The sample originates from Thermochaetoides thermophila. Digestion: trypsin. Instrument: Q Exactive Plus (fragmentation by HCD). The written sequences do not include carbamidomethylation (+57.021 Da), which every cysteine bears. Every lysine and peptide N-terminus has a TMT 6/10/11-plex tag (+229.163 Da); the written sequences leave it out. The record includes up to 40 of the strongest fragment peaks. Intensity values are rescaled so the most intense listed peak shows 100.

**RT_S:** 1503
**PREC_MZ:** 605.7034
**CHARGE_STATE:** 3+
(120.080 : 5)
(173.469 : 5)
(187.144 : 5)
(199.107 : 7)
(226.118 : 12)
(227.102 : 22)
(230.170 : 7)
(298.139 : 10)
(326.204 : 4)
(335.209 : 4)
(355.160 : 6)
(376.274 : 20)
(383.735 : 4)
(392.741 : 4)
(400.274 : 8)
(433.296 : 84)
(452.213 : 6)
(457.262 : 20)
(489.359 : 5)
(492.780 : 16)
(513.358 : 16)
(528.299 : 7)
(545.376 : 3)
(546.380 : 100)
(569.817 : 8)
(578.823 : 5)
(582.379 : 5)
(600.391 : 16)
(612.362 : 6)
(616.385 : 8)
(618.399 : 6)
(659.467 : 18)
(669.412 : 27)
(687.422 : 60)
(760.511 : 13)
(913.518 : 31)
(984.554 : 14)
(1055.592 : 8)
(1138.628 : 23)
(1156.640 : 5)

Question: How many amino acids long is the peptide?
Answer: 14 amino acid residues.

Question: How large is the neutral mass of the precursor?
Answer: 1814.088 Da, the result of (m/z minus 1.00728) times 3.

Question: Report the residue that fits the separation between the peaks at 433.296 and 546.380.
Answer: The spacing comes out at 113.084. That corresponds to leucine or isoleucine (L/I), residue mass 113.084.

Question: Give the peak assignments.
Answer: 376.274 y1 +K; 433.296 y2 +G; 546.380 y3 +I; 659.467 y4 +I; 760.511 y5 +T; 400.274 b2 +AV; 513.358 b3 +I; 600.391 b4 +S; 687.422 b5 +S; 913.518 b7 +PE; 984.554 b8 +A; 1055.592 b9 +A; 1156.640 b10 +T; 582.379 b4-H2O; 669.412 b5-H2O; 1138.628 b10-H2O; 199.107 internal-PE-CO; 227.102 internal-PE; 298.139 internal-PEA; 230.170 tag ion

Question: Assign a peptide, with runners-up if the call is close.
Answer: AVISSPEAATIIGK
Confidence in the match: near certain

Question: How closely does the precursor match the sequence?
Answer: The calculated m/z comes out at 605.7046, for an error of -1.9 ppm.